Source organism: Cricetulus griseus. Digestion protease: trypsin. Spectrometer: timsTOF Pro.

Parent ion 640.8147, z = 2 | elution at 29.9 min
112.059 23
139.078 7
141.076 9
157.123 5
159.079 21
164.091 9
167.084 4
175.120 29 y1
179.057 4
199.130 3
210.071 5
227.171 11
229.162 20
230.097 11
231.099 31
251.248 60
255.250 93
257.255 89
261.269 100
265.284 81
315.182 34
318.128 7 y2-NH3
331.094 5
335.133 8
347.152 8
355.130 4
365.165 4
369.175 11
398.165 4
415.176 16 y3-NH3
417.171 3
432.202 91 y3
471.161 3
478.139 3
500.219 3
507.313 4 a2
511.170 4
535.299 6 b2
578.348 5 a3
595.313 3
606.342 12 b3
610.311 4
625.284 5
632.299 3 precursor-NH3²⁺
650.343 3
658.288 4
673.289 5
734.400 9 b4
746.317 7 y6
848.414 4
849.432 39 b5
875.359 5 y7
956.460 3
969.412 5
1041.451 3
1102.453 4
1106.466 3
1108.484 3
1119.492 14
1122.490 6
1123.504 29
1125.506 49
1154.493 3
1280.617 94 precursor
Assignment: [TMTpro]-TEAQDPC[Carbamidomethyl]R, very strong
Monoisotopic mass: 1279.6151 Da | Measured neutral mass: 1279.615 Da | Residues the ladder does not order: P6-C7